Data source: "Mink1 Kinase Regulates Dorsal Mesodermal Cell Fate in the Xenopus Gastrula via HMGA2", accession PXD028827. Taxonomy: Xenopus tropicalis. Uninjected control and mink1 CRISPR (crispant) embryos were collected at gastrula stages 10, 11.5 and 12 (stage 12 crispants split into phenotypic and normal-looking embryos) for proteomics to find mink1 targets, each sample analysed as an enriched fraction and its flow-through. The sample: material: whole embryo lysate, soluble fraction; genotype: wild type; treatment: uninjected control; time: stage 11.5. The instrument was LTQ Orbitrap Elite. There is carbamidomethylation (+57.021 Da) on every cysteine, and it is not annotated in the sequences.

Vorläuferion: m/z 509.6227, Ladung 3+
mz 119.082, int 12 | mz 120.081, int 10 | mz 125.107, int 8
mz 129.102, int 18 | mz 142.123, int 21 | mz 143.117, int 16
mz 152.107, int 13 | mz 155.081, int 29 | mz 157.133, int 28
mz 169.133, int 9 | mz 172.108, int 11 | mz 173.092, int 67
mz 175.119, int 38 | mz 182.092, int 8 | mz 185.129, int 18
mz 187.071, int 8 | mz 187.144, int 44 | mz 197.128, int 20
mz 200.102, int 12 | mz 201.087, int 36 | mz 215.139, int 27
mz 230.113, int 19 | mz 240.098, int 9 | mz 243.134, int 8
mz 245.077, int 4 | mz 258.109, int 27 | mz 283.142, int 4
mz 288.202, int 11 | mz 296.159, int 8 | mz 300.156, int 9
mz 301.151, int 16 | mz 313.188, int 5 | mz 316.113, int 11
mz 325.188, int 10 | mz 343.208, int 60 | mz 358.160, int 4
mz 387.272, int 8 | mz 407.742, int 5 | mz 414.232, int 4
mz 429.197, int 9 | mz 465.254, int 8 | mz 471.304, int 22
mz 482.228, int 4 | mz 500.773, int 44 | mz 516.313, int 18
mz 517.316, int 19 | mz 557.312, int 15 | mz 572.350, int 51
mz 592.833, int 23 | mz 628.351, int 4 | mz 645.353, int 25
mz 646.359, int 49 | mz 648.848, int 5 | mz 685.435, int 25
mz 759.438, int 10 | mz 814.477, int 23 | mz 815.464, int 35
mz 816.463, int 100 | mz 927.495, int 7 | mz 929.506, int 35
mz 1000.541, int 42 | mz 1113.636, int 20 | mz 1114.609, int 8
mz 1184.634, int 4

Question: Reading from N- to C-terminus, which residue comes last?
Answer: Arginine, i.e. R.

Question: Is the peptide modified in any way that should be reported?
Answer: Yes, the peptide has deamidation on Q8.

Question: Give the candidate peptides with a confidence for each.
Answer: LTQALADQ[+0.9840]LTKPAR
Reliability: near certain, 99%

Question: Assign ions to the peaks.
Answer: 572.35 -> y5 | 187.14 -> a2 | 500.77 -> y9++ | 1000.54 -> y9 | 175.12 -> y1 | 929.51 -> y8 | 157.13 -> int AL-CO | 215.14 -> b2 | 685.44 -> y6 | 592.83 -> b11++ | 814.48 -> y7 | 471.30 -> y4 | 197.13 -> b2-H2O | 1113.64 -> y10 | 230.11 -> int TQ | 185.13 -> int AL | 301.15 -> int TQA | 557.31 -> y10++ | 200.10 -> int QA | 316.11 -> int ADQ[+0.9840] | 172.11 -> y3++ | 325.19 -> b3-H2O | 300.16 -> int LAD | 429.20 -> int LADQ[+0.9840] | 465.25 -> y8++ | 243.13 -> int Q[+0.9840]L | 187.07 -> int AD | 407.74 -> y7++ | 313.19 -> int QAL | 245.08 -> int DQ[+0.9840] | 414.23 -> b4 | 1184.63 -> b11 | 358.16 -> int DQ[+0.9840]L | 283.14 -> int TQA-H2O

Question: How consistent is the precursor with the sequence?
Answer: The theoretical m/z is 509.6227, which gives an error of -0.1 ppm.

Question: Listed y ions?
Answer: y1, y3, y4, y5, y6, y7, y8, y9 and y10.

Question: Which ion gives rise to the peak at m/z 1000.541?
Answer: m/z 1000.541 represents y9, namely the last 9 residues (ADQLTKPAR), charge 1+.